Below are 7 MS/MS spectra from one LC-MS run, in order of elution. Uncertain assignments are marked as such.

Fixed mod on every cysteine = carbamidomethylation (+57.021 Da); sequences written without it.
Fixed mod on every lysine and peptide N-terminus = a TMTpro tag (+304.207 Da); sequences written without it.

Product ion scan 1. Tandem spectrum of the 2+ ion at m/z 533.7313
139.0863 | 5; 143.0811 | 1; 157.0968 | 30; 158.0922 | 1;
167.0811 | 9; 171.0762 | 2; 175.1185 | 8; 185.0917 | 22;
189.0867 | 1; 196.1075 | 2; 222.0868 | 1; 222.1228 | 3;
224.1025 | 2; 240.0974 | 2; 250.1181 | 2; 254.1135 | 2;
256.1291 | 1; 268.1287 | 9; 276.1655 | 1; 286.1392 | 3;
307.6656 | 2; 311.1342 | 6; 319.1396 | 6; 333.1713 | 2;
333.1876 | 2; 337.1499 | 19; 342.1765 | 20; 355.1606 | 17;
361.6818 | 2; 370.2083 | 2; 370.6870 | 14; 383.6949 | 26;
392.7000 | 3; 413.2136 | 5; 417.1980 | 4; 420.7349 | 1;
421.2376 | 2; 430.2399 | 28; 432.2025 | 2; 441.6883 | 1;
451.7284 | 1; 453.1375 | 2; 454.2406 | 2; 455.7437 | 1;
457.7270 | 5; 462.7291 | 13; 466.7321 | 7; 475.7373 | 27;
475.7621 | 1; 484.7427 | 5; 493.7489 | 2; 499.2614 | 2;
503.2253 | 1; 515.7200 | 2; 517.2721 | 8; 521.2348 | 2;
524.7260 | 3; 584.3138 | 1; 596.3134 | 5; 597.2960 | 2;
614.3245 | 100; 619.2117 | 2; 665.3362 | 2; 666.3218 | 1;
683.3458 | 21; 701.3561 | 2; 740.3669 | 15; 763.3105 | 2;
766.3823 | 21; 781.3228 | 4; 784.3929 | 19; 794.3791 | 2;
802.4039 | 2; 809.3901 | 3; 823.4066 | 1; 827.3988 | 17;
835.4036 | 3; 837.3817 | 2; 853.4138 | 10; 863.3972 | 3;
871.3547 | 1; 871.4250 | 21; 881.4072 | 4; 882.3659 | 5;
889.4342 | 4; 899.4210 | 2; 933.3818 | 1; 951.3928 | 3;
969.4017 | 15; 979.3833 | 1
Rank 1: not identified

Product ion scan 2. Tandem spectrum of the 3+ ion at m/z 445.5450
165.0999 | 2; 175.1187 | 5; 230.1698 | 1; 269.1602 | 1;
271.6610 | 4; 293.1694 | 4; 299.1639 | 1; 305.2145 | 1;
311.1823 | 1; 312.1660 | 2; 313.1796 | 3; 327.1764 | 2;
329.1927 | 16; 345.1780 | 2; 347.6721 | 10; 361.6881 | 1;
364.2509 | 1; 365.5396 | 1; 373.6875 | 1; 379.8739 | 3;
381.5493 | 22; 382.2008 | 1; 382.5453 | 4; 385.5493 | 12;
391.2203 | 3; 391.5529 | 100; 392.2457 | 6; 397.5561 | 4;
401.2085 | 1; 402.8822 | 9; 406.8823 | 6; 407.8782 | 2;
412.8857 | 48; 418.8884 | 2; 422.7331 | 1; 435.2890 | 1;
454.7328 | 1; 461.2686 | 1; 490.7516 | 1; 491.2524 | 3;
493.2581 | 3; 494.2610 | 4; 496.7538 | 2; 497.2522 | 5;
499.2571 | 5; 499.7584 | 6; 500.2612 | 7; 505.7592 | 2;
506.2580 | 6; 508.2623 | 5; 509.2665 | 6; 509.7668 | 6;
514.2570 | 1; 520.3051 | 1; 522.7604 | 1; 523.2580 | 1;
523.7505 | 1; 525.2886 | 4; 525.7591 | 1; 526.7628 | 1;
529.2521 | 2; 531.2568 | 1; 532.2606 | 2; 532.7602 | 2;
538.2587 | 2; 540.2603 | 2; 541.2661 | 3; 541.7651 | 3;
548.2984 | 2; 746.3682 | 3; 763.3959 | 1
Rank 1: SS[Phospho]SM[Oxidation]GRPGR
Estimated confidence: low, 60%
Could also be: SSS[Phospho]M[Oxidation]GRPGR [very low, 35%]; S[Phospho]SSM[Oxidation]GRPGR [very low, 5%]
Too few site-determining ions to place the modification firmly.
Fragment assignments (top candidate):
ion	m/z
y3^2	165.0999
y1	175.1187
y5^2	271.6610
cleaved tag	305.2145
y3-H2O	311.1823
y3-NH3	312.1660
y6-CH4SO^2	313.1796
y3	329.1927
y6^2	345.1780
a1	364.2509
b1	392.2457
prec-H3PO4^3	412.8857
b6-H3PO4^2	454.7328
b2-H3PO4	461.2686
y5-NH3	525.2886
b3-H3PO4	548.2984

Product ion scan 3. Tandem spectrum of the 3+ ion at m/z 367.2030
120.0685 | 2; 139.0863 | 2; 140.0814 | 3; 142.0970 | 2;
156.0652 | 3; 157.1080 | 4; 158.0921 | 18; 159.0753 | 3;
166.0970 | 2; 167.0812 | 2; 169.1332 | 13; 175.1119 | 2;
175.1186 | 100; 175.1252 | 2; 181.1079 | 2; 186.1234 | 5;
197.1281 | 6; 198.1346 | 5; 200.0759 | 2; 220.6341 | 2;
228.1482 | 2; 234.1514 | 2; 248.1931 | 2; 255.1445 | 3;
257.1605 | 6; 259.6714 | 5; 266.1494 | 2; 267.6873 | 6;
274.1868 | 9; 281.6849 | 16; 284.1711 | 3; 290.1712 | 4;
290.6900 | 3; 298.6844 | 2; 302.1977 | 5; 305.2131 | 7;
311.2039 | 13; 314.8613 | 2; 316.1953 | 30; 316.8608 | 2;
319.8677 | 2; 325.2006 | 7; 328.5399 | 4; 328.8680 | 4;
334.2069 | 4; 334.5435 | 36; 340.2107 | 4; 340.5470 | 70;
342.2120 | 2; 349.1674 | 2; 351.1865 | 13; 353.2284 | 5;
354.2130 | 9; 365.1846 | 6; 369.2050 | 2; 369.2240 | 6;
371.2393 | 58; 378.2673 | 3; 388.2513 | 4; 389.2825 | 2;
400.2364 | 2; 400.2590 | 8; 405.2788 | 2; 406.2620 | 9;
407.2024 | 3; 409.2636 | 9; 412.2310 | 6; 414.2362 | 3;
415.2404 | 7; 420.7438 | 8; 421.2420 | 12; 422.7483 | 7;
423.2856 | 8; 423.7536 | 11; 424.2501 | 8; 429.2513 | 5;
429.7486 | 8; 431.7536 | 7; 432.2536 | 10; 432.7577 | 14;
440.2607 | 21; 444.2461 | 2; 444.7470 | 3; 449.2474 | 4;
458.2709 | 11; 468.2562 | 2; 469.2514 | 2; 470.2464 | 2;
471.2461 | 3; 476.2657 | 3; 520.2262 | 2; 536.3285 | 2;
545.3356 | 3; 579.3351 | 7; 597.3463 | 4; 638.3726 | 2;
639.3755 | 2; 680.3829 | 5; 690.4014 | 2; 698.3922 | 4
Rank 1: none found

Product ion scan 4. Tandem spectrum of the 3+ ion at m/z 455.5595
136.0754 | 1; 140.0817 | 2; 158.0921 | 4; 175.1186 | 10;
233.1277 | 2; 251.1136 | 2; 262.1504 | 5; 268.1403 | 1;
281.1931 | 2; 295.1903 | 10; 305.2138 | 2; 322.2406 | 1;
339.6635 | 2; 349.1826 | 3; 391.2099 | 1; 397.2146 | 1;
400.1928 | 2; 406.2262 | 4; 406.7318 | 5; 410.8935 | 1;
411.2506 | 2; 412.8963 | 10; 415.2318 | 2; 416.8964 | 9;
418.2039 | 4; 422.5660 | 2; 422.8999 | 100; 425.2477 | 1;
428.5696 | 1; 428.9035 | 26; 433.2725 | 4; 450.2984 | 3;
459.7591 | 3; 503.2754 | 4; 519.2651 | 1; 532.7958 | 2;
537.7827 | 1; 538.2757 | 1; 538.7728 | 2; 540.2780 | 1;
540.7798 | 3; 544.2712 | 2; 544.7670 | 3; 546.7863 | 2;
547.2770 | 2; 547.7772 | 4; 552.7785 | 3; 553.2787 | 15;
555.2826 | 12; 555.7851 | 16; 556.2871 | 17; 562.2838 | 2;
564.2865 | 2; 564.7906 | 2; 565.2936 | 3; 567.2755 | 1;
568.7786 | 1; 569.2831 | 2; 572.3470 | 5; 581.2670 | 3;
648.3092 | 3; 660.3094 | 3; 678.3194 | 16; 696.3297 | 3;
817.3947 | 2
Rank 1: QRPYS[Phospho]SSR
Estimated confidence: high, 95%
Could also be: none
Fragment assignments:
ion	m/z
imm(Y)	136.0754
y1-NH3	158.0921
y1	175.1186
y2	262.1504
b2^2	295.1903
cleaved tag	305.2138
y6-H3PO4^2	339.6635
y3	349.1826
y4-H3PO4	418.2039
prec-H3PO4^3	422.8999
b4^2	425.2477
b1	433.2725
b5-H3PO4^2	459.7591
b6-H3PO4^2	503.2754
b7-H3PO4^2	546.7863
b2-NH3	572.3470
y5-H3PO4	581.2670
y6-H3PO4	678.3194

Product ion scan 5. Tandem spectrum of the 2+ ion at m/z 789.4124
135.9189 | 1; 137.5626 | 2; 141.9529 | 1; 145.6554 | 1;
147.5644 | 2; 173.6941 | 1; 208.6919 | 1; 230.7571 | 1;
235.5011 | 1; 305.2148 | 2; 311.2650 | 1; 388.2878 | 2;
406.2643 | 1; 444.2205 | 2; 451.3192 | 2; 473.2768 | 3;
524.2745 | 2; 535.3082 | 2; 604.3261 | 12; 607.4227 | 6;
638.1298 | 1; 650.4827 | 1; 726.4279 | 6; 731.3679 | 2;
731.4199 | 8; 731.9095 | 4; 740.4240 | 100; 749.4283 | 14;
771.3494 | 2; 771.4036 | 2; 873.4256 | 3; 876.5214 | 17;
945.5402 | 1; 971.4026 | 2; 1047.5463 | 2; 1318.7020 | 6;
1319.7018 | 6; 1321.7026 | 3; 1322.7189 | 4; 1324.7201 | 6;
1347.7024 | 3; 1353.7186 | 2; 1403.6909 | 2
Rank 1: TES[Phospho]PGDRK
Estimated confidence: moderate, 80%
Could also be: none
Fragment assignments:
ion	m/z
cleaved tag	305.2148
b1	406.2643
y1	451.3192
y6-H3PO4^2	473.2768
b2	535.3082
b3-H3PO4	604.3261
y2	607.4227
prec-H3PO4^2	740.4240
b6-H3PO4	873.4256
y5	876.5214
y6-H3PO4	945.5402
b6	971.4026

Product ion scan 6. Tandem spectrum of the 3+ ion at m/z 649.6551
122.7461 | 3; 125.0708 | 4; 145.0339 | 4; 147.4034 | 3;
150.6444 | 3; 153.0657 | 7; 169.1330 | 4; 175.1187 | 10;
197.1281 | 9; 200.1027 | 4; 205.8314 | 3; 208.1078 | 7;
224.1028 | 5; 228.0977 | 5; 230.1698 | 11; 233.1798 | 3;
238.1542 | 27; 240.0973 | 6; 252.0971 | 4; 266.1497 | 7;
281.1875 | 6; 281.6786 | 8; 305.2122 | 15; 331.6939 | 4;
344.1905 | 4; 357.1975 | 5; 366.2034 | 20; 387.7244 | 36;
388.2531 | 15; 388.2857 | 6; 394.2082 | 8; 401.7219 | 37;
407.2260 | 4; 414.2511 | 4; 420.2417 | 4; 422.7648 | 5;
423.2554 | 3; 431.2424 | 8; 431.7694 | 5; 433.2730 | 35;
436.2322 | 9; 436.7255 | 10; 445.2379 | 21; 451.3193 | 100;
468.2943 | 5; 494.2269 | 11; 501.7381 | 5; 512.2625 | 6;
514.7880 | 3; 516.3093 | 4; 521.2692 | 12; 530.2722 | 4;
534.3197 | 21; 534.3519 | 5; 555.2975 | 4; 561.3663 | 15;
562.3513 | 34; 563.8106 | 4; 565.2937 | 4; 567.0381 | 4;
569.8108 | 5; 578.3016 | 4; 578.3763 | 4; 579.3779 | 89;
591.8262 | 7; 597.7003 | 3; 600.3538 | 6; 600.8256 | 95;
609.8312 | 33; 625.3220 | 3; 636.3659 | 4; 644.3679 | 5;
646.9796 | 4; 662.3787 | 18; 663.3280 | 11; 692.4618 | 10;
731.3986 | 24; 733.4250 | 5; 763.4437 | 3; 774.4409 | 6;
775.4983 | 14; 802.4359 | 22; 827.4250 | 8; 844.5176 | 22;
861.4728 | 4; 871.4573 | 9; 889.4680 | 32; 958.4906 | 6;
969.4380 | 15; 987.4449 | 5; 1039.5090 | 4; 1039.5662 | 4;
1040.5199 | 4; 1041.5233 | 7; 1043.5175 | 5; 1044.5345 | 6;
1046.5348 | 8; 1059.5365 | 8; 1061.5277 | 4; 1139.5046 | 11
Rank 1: QTQS[Phospho]ASST[Phospho]LQK
Estimated confidence: high, 95%
Could also be: none
Fragment assignments:
ion	m/z
y2-NH3^2	281.6786
cleaved tag	305.2122
y4-H3PO4^2	388.2531
y5-H3PO4^2	431.7694
b1	433.2730
y1	451.3193
b2-H2O	516.3093
b2	534.3197
y2-H2O	561.3663
y2-NH3	562.3513
y2	579.3779
b3-H2O	644.3679
b3	662.3787
y3	692.4618
b4-H3PO4	731.3986
y4-H3PO4	775.4983
b5-H3PO4	802.4359
b6-H3PO4	889.4680
b6-H2O	969.4380
b6	987.4449

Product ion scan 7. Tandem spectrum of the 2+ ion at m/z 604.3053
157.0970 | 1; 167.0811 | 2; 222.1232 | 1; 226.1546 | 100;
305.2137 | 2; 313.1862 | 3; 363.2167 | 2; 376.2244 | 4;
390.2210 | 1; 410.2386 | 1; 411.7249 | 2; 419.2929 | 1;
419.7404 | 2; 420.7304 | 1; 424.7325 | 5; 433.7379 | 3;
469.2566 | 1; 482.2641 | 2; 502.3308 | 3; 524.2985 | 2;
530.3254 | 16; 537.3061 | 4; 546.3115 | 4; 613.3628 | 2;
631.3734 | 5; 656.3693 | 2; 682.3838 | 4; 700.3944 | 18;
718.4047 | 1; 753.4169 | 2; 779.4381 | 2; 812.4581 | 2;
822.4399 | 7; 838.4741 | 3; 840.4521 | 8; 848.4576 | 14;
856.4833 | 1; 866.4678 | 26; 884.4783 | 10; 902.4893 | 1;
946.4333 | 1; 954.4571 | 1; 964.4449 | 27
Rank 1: no peptide assigned

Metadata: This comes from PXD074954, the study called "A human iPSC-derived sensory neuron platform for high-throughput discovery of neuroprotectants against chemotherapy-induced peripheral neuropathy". Species: Homo sapiens. Enzyme used for proteolysis: trypsin. Spectra were recorded on Orbitrap Ascend using HCD fragmentation.